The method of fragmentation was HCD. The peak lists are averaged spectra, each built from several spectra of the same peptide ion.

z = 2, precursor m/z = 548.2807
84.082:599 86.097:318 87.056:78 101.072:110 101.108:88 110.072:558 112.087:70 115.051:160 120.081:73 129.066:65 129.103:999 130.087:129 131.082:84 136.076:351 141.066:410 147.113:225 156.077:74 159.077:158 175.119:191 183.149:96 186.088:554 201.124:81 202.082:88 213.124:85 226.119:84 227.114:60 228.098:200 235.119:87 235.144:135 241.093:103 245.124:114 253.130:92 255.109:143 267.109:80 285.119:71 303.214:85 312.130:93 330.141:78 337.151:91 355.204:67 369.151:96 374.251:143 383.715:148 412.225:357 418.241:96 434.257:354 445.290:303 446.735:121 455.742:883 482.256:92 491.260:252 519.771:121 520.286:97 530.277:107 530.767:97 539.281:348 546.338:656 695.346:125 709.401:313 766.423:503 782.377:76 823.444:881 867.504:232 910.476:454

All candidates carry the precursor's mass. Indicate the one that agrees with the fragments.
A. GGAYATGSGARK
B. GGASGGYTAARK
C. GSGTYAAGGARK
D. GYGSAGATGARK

B, that is, GGASGGYTAARK. Tally of matched b and y ions: 9 for A, 18 for B, 5 for C and 4 for D.

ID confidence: 99%
What each peak is: 147.113 is y1; 303.214 is y2; 374.251 is y3; 445.290 is y4; 546.338 is y5; 709.401 is y6; 355.204 is y6^2; 766.423 is y7; 383.715 is y7^2; 823.444 is y8; 412.225 is y8^2; 910.476 is y9; 455.742 is y9^2; 491.260 is y10^2; 519.771 is y11^2; 115.051 is b2; 186.088 is b3; 330.141 is b5; 129.103 is y1-H2O; 130.087 is y1-NH3; 446.735 is y9-H2O^2; 482.256 is y10-H2O^2; 255.109 is b4-H2O; 312.130 is b5-H2O; 369.151 is b6-H2O; 87.056 is a2; 539.281 is precursor-H2O^2; 101.072 is internal-GA-CO; 129.066 is internal-GA; 131.082 is internal-AS-CO; 141.066 is internal-AS-H2O; 159.077 is internal-AS; 202.082 is internal-SGG; 84.082 is immonium K-NH3; 101.108 is immonium K; 112.087 is immonium R-NH3; 136.076 is immonium Y